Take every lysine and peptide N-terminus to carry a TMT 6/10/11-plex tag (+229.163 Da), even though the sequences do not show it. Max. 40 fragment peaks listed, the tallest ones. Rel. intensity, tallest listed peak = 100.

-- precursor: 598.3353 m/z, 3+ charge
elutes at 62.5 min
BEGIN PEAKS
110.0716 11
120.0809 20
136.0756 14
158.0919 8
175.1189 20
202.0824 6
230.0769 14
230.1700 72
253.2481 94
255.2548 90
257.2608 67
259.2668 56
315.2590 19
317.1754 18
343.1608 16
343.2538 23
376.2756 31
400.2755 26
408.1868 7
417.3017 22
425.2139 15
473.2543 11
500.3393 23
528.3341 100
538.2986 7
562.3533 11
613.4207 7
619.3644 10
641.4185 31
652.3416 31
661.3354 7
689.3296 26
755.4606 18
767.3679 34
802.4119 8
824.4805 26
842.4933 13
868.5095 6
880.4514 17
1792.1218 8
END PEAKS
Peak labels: {"175.12": "y1 +R", "425.21": "y3 +YS", "538.30": "y4 +I", "652.34": "y5 +N", "767.37": "y6 +D", "880.45": "y7 +I", "343.25": "b1 +I", "400.28": "b2 +G", "528.33": "b3 +Q", "641.42": "b4 +L", "755.46": "b5 +N", "842.49": "b6 +S", "158.09": "y1-NH3", "408.19": "y3-NH3", "824.48": "b6-H2O", "315.26": "a1", "500.34": "a3", "613.42": "a4", "202.08": "int NS", "230.08": "int DN", "343.16": "int IDN", "136.08": "immonium Y", "230.17": "tag ion"}
Ranking:
- IGQLNSAIDNIYSR (90%)
Elemental formula: C75[13C]4H130N21[15N]O25
Calculated monoisotopic mass: 1791.9682 Da
Explained intensity: 53%
Backbone bonds with an ion: 12 of 13
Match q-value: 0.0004
Observed mass: 1791.984 Da

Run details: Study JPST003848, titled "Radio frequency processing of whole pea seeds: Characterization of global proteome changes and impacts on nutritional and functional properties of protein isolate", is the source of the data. Species of origin: Lathyrus oleraceus subsp. oleraceus. Sample details: material: seed protein isolate. For digestion, trypsin was used. MS instrument: Q Exactive.